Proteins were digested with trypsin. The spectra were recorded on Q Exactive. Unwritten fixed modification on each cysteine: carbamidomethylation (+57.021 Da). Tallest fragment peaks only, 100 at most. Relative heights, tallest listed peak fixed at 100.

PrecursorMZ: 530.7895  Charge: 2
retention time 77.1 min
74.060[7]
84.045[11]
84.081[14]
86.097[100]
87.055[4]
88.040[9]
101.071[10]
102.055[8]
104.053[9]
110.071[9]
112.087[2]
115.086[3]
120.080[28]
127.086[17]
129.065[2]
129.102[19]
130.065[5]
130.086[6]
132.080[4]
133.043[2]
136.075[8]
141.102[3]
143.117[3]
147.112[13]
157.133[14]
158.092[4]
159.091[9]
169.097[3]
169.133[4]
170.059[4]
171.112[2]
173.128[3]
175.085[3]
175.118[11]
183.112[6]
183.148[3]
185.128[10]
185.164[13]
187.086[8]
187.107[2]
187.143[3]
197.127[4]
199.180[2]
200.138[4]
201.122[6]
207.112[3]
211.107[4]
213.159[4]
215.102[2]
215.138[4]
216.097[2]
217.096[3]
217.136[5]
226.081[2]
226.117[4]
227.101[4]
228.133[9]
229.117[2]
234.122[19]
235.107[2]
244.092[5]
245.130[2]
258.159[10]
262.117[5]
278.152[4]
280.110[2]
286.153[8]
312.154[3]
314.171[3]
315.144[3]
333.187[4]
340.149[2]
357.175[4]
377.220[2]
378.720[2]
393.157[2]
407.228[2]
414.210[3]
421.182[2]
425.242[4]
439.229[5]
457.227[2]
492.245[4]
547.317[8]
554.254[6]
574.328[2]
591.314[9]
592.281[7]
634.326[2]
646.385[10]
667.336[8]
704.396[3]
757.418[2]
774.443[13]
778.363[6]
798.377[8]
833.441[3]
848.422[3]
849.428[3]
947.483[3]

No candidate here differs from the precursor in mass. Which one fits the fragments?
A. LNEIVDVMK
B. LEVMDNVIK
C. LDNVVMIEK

The answer is A, LNEIVDVMK. b and y ions with a match: 10 for A, 2 for B and 3 for C.

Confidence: 99%
Assigned peaks: 86.10 -> Imm-L/I, 129.10 -> y1-18, 84.08 -> Imm-K-17, 147.11 -> y1, 84.05 -> Imm-E-18, 104.05 -> Imm-M, 591.31 -> y5, 88.04 -> Imm-D, 228.13 -> b2, 102.06 -> Imm-E, 130.09 -> y1-17, 492.25 -> y4, 87.06 -> Imm-N, 357.18 -> b3, 278.15 -> y2, 200.14 -> a2, 211.11 -> b2-17, 833.44 -> y7, 947.48 -> y8, 314.17 -> int VDV, 704.40 -> y6, 457.23 -> int EIVD, 340.15 -> b3-17, 377.22 -> y3
Further peaks fit a co-eluting peptide: NFMIDTYR/2 at m/z 530.25, with 175.12 -> y1, 262.12 -> b2, 393.16 -> b3, 439.23 -> y3, 554.25 -> y4, 667.34 -> y5, 798.38 -> y6